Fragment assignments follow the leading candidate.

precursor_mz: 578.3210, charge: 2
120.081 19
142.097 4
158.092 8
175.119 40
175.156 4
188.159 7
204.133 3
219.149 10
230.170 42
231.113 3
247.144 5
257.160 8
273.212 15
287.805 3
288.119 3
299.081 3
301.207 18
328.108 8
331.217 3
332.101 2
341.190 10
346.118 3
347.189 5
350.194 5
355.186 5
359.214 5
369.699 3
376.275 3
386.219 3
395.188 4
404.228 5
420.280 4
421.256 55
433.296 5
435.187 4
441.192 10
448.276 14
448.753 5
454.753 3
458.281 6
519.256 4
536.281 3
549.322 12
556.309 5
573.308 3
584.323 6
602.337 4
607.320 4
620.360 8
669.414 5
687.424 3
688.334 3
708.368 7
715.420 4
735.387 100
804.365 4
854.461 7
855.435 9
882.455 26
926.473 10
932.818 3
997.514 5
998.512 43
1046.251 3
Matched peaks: 175.119 = y1, 421.256 = y3, 536.281 = y4, 607.320 = y5, 708.368 = y6, 855.435 = y7, 301.207 = b1, 448.276 = b2, 549.322 = b3, 620.360 = b4, 735.387 = b5, 882.455 = b6, 158.092 = y1-NH3, 257.160 = y2-NH3, 404.228 = y3-NH3, 519.256 = y4-NH3, 273.212 = a1, 420.280 = a2, 854.461 = a6, 219.149 = int. FV-CO, 247.144 = int. FV, 288.119 = int. TAD, 435.187 = int. FTAD, 120.081 = immonium F, 230.170 = intact tag
Proposed peptide: (tmt)-AFTADFVR
Estimated confidence: 99%
Next best: none found
Modified residues: a TMT 6/10/11-plex tag on the N-terminus
Chemical formula: C51[13C]4H83N12[15N]O14
Theoretical neutral mass: 1154.6287 Da
Share of listed intensity explained: 67%
Cleavages seen: 7 of 7
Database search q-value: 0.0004
Protein's organism: Mus musculus

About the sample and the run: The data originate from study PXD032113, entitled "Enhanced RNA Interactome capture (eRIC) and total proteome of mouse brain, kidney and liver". Taxon: Mus musculus. The sample: strain: C57BL/6J; genotype: wild type. The protease used was trypsin. Analysis was carried out on Orbitrap Fusion Lumos.